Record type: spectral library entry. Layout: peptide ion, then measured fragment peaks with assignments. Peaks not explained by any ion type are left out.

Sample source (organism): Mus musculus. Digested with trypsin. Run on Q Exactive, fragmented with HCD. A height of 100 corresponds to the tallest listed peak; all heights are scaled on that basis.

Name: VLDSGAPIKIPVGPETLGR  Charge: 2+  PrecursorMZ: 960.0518
```text
169.096=3% [internal-AP]
175.119=4% [y1]
183.148=6% [internal-PI-CO]
185.164=5% [a2]
211.143=6% [internal-PI]
216.097=4% [internal-SGA]
226.118=2% [internal-GAP]
232.139=3% [y2]
331.124=6% [internal-DSGA]
339.238=15% [internal-PIK]
446.270=5% [y4]
452.322=8% [internal-PIKI]
472.241=3% [b5]
515.283=4% [a6]
525.264=2% [b6-H2O]
543.274=5% [b6]
640.327=3% [b7]
672.368=4% [y6]
688.914=6% [y13(2+)]
729.387=8% [y7]
796.460=13% [y16(2+)]
853.971=9% [y17(2+)]
925.508=100% [y9]
951.046=3% [p-H2O(2+)]
966.596=3% [a10]
976.580=4% [b10-H2O]
994.591=13% [b10]
1038.591=17% [y10]
1166.688=15% [y11]
1279.772=4% [y12]
1376.827=35% [y13]
1447.862=2% [y14]
1504.882=3% [y15]
1706.948=3% [y17]
```
Est. probability: 99%

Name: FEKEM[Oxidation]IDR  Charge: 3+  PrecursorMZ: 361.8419
```text
84.045=7% [imm. E-H2O]
84.081=27% [imm. K-NH3]
86.097=36% [imm. L/I]
102.055=8% [imm. E]
112.087=3% [imm. R-NH3]
120.081=100% [imm. F]
158.092=2% [y1-NH3]
175.118=20% [y1]
249.123=3% [a2]
290.145=8% [y2]
372.205=2% [y6-CH4SO(2+)]
403.229=8% [y3]
404.205=5% [y6(2+)]
459.721=7% [y7-H2O(2+)]
486.266=8% [y4-CH4SO]
550.264=2% [y4]
615.308=12% [y5-CH4SO]
679.306=7% [y5]
```
Est. probability: 99%

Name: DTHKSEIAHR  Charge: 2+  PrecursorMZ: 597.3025
```text
84.081=2% [imm. K-NH3]
110.071=67% [imm. H]
175.118=30% [y1]
189.086=4% [a2]
211.118=2% [internal-TH-CO]
239.113=13% [internal-TH]
266.160=22% [internal-HK]
312.177=6% [y2]
326.144=3% [a3]
336.129=17% [b3-H2O]
354.140=23% [b3]
366.187=2% [y3-NH3]
367.208=4% [internal-THK]
383.213=10% [y3]
420.736=5% [y7(2+)]
464.223=3% [b4-H2O]
480.261=4% [y8-H2O(2+)]
482.234=13% [b4]
489.265=42% [y8(2+)]
496.297=16% [y4]
539.790=18% [y9(2+)]
569.265=4% [b5]
588.298=10% [p-H2O(2+)]
625.339=15% [y5]
694.361=3% [y6-H2O]
695.347=5% [y6-NH3]
698.309=3% [b6]
712.371=100% [y6]
811.390=2% [b7]
822.454=2% [y7-H2O]
823.439=4% [y7-NH3]
840.466=67% [y7]
882.429=2% [b8]
977.523=5% [y8]
1019.488=3% [b9]
```
Est. probability: 99%